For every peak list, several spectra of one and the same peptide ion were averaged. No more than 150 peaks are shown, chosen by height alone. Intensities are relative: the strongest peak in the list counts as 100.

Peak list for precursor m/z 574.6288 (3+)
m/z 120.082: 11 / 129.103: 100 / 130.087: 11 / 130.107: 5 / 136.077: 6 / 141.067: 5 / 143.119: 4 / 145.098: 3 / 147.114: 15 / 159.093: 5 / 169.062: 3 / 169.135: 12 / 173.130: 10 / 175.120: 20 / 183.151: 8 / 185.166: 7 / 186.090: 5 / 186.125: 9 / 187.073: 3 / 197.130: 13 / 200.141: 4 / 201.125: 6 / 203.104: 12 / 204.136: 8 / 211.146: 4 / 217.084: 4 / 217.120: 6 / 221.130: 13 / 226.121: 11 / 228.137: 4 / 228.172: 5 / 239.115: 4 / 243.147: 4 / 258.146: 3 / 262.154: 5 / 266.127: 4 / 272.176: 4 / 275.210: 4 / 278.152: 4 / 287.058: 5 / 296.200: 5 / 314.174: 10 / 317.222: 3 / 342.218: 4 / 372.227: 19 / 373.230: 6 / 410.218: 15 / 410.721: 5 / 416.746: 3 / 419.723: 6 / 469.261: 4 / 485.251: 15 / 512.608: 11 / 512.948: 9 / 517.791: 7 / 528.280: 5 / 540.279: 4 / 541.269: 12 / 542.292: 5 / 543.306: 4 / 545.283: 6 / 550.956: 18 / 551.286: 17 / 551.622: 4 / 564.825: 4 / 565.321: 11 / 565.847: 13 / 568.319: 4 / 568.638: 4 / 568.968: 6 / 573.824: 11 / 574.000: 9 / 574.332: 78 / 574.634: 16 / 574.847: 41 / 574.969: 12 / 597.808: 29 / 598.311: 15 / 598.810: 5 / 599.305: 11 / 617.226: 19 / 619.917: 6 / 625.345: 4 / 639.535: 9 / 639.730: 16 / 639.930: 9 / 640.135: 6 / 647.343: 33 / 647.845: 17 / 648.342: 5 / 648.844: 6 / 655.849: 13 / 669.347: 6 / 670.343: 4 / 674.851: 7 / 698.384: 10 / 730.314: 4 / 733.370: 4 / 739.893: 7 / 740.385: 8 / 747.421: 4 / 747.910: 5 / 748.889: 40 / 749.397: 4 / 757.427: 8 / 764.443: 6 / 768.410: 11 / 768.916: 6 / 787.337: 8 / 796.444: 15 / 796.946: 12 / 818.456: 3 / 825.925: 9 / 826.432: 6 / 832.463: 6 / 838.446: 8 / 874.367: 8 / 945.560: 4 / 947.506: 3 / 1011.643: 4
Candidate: AN[+0.9840]GGKVIFDNNYRPR
Conf.: 0.99
Protein: 2-dehydro-3-deoxygluconokinase (kdgK, P37647)
Residues: 158-172
Marked peaks:
120.082  imm. F
136.077  imm. Y
169.062  b2-H2O
175.120  y1
187.073  b2
272.176  y2
410.218  y6++
410.721  y6++ M+1
512.608  y13+++
512.948  y13+++ M+1
528.280  b6
541.269  y8++
550.956  y14+++
551.286  y14+++ M+1
551.622  y14+++ M+2
574.634  parent+++
574.969  parent+++ M+1
597.808  y9++
598.311  y9++ M+1
598.810  y9++ M+2
647.343  y10++
647.845  y10++ M+1
648.342  y10++ M+2
648.844  y10++ M+3
739.893  y12++
740.385  y12++ M+1
768.410  y13++
768.916  y13++ M+1
825.925  y14++
826.432  y14++ M+1

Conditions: Biological source: Escherichia coli. Peptides were fragmented with HCD.